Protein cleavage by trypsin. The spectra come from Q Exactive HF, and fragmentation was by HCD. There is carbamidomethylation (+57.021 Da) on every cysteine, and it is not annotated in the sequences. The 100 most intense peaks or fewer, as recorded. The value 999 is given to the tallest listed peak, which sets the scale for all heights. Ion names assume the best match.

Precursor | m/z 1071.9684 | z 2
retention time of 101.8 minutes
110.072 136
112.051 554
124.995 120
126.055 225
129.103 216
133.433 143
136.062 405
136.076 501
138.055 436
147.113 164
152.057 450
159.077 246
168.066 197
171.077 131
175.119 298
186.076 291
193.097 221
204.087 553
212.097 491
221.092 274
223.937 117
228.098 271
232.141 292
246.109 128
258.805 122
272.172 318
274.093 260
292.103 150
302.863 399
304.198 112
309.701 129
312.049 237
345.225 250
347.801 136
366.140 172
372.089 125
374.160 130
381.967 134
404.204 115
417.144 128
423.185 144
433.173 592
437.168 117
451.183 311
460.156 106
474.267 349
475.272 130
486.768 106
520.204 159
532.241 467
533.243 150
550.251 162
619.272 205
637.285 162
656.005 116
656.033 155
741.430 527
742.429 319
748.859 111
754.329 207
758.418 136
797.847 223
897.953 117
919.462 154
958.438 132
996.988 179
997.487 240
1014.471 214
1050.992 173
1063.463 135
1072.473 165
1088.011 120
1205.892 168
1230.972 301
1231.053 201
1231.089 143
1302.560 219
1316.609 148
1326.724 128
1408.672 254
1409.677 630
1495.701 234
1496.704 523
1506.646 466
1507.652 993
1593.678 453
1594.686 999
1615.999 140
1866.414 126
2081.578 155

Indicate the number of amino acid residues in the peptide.
Peptide length = 19 residues.

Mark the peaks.
Imm-Y = 136.076, y1+ = 175.119, a2+ = 193.097, b2+ = 221.092, y2+ = 232.141, y3+ = 345.225, a4+ = 423.185, b4-H2O+ = 433.173, b4+ = 451.183, y4+ = 474.267, y4+ iso1 = 475.272, b5-H2O+ = 532.241, b5-H2O+ iso1 = 533.243, b5+ = 550.251, b6-H2O+ = 619.272, b6+ = 637.285, y7+ = 741.430, y7+ iso1 = 742.429, parent-NH3++ = 1063.463, y13-H3PO4+ = 1408.672, y14-H3PO4+ = 1495.701, y13+ = 1506.646, y14+ = 1593.678

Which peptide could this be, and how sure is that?
GYETVSPEQDES(ph)PGLELGR (confidence 0.99)

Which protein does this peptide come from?
Leucine-rich repeat transmembrane neuronal protein 4 (LRRTM4, Q86VH4), residues 549 to 567.